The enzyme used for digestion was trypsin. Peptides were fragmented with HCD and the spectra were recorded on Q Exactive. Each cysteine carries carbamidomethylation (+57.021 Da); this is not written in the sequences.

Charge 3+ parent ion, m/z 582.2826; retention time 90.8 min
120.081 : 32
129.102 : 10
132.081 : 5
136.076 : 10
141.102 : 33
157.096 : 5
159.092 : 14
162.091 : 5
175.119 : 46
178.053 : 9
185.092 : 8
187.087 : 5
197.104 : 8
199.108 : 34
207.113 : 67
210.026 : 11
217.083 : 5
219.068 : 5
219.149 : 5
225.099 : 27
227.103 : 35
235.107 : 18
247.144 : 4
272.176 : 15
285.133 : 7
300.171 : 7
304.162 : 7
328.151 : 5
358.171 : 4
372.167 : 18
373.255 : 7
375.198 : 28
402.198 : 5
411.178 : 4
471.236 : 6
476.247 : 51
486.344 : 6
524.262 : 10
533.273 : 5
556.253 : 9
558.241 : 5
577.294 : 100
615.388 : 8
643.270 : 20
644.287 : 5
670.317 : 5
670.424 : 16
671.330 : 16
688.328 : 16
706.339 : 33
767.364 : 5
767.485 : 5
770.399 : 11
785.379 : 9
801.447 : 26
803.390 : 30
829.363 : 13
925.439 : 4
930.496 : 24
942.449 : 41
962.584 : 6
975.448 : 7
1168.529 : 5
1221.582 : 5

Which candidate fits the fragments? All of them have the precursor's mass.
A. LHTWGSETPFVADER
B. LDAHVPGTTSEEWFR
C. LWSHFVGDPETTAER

Choose C, LWSHFVGDPETTAER.

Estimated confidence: 99%
Interpreted peaks: y(1) at 175.119, y(2) at 304.162, y(3) at 375.198, y(4) at 476.247, y(5) at 577.294, y(6) at 706.339, y(7) at 803.390, y(7)(2+) at 402.198, y(11) at 1221.582, b(2) at 300.171, b(4) at 524.262, b(5) at 671.330, b(6) at 770.399, b(8) at 942.449, y(3)-NH3 at 358.171, y(6)-H2O at 688.328, y(7)-H2O at 785.379, a(2) at 272.176, VG-CO internal at 129.102, VG internal at 157.096, SH-CO internal at 197.104, PE-CO internal at 199.108, FV-CO internal at 219.149, SH internal at 225.099, PE internal at 227.103, FV internal at 247.144, HF internal at 285.133, PET internal at 328.151, SHF internal at 372.167, WSH internal at 411.178, SHFV internal at 471.236, Imm-F at 120.081, Imm-W at 159.092